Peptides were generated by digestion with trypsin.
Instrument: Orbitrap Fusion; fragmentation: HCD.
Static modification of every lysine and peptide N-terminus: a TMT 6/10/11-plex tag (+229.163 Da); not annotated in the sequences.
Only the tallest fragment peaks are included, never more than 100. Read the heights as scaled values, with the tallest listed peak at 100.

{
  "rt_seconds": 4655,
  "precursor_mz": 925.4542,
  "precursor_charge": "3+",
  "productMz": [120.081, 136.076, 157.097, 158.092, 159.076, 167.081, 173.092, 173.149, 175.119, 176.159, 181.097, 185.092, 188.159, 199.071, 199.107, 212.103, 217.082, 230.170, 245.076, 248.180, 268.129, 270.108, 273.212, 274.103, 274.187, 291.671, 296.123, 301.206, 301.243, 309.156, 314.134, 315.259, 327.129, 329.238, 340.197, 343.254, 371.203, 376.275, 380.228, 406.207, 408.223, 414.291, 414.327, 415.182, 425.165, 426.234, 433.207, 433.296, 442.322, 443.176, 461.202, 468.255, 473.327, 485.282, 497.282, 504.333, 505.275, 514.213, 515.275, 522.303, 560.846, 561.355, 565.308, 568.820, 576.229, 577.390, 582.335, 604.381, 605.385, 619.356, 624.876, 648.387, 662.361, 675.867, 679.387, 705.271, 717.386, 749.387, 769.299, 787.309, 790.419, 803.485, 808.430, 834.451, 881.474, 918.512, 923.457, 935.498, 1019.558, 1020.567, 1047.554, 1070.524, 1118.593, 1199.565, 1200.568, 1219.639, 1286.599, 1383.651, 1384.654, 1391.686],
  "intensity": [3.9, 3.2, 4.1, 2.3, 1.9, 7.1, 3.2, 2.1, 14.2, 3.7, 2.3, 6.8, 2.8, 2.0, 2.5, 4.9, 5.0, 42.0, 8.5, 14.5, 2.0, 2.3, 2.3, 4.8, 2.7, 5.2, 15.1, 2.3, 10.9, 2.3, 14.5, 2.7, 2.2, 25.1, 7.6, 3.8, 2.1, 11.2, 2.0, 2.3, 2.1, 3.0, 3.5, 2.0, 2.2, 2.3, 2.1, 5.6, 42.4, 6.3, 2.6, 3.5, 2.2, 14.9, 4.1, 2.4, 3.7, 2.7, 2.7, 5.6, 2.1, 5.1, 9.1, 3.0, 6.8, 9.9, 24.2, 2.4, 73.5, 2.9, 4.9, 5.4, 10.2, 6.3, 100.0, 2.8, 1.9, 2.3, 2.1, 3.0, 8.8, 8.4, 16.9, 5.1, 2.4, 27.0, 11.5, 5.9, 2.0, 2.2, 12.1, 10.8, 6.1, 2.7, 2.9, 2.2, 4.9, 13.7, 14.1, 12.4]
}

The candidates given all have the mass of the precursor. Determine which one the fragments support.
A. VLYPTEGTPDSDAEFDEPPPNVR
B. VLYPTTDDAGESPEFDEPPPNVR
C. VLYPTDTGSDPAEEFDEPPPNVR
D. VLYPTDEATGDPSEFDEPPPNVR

Chosen: D (VLYPTDEATGDPSEFDEPPPNVR).

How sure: 99%
Matched peaks: 679.387 -> y6 | 605.385 -> b3 | 442.322 -> b2 | 230.170 -> intact tag | 918.512 -> b6 | 329.238 -> b1 | 582.335 -> y5 | 808.430 -> y7 | 296.123 -> PTD-H2O internal | 485.282 -> y4 | 314.134 -> PTD internal | 175.119 -> y1 | 1384.654 -> y12 isotope | 1383.651 -> y12 | 1391.686 -> b11 | 1047.554 -> b7 | 923.457 -> y8 | 301.243 -> a1 | 1070.524 -> y9 | 662.361 -> y6-NH3 | 577.390 -> a3 | 565.308 -> y5-NH3 | 790.419 -> y7-H2O | 245.076 -> DE internal | 803.485 -> b5 | 340.197 -> y6++ | 167.081 -> PS-H2O internal | 185.092 -> PS internal | 576.229 -> PSEFD internal | 443.176 -> PTDE internal | 1118.593 -> b8 | 291.671 -> y5++ | 217.082 -> TD internal | 212.103 -> PN internal | 1286.599 -> y11 | 274.103 -> TGD internal | 157.097 -> PS-CO internal | 120.081 -> imm F | 505.275 -> PPPNV internal | 414.327 -> a2 | 468.255 -> y4-NH3 | 136.076 -> imm Y | 173.092 -> AT internal | 1200.568 -> y10 isotope | 705.271 -> PSEFDE internal | 1199.565 -> y10 | 274.187 -> y2 | 514.213 -> PTDEA internal | 461.202 -> PSEF internal | 199.107 -> PT internal | 309.156 -> PPN internal | 270.108 -> GDP internal | 158.092 -> y1-NH3 | 181.097 -> PT-H2O internal | 406.207 -> PPPN internal | 1020.567 -> a7 isotope | 1219.639 -> b9 | 371.203 -> y3-NH3 | 408.223 -> PPNV internal | 1019.558 -> a7 | 199.071 -> TD-H2O internal | 159.076 -> TG internal